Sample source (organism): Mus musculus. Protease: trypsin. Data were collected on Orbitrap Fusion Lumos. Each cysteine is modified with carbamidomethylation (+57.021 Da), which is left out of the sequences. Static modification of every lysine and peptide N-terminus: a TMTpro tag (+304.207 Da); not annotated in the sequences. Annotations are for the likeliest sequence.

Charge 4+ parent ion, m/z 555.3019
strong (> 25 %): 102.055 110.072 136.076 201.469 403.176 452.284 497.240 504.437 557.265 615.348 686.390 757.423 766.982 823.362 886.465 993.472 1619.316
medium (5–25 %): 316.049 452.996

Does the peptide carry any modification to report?
No modifications to list.

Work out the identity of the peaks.
102.055 = E immonium, 110.072 = H immonium, 136.076 = Y immonium, 452.284 = b1, 497.240 = y8^2+, 557.265 = y4, 615.348 = b2, 686.390 = b3, 757.423 = b4, 823.362 = y6, 886.465 = b5, 993.472 = y8

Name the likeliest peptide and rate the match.
FYAAEIILGLEHMHNR 99%